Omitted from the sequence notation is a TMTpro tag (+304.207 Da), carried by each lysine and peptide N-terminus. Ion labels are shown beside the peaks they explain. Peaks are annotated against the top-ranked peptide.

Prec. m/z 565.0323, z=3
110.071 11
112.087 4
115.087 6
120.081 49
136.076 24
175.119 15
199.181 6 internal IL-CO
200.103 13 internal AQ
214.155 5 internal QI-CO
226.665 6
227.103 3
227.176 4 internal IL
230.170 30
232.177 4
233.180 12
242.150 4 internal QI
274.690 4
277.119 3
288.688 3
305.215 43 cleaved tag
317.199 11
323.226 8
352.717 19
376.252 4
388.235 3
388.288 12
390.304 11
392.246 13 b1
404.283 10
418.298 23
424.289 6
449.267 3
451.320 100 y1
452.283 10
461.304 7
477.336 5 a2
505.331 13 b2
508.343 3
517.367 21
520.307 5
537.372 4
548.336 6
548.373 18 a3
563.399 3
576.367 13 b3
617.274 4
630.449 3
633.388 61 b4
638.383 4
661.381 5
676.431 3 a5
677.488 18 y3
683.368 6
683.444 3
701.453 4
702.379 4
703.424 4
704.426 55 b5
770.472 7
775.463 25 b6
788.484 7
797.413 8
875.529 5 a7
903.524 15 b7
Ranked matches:
  SLAGAAQILLK (confident, 99%)
PTMs: only the fixed ones; Calculated mass: 1692.0795 Da; Precursor mass error: -2.6 ppm; Intensity explained: 51%; Cleavages seen: 9 of 10; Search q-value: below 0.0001; From protein: Mediator of RNA polymerase II transcription subunit 17 (MED17, Q9NVC6); Residues: 152-162; Neutral mass: 1692.075 Da; Stretches of unproven order: none

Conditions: The material is from Homo sapiens. The sample: strain: LNCaP; material: nuclear lysate. Digestion protease: trypsin. Which instrument and fragmentation? Orbitrap Exploris 480 and HCD.